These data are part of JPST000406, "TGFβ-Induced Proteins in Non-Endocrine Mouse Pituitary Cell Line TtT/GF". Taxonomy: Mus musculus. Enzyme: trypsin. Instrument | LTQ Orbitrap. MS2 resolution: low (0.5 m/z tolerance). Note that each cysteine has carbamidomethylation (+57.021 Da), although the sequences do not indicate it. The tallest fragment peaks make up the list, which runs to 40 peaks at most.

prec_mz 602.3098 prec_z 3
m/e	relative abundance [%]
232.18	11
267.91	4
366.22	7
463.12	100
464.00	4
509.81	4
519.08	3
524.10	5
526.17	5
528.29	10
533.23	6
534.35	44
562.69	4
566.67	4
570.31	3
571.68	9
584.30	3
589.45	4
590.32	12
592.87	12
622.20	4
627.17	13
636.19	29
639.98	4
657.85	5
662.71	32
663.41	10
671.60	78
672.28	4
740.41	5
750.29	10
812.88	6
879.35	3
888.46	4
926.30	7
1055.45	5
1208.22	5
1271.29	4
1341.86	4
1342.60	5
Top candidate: K[Label:13C(6)]VEYTLGEESEAPGQR[Label:13C(6)] [0.99]
Modifications: a heavy SILAC label on K1 and a heavy SILAC label on R16
Molecular formula: C64[13C]12H121N21O29
Calculated monoisotopic mass: 1803.9042 Da
Error: +1.9 ppm
Matched intensity: 82%
Cleavages seen: 10 of 15
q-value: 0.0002
From protein: Eukaryotic translation initiation factor 4 gamma 1 (Eif4g1, Q6NZJ6)
Position in protein: 1421-1436
Observed mass: 1803.908 Da
Matched peaks: y3 (366.22) | y4 (463.12) | y4²⁺ (232.18) | y5 (534.35) | y6 (663.41) | y7 (750.29) | y8 (879.35) | y10²⁺ (533.23) | b4 (526.17) | b5 (627.17) | b6 (740.41) | b8 (926.30) | b9 (1055.45) | b9²⁺ (528.29) | b10²⁺ (571.68) | b11²⁺ (636.19) | b12 (1342.60) | b12²⁺ (671.60) | b15²⁺ (812.88) | b10-H2O²⁺ (562.69) | b12-H2O²⁺ (662.71) | y4 iso1 (464.00)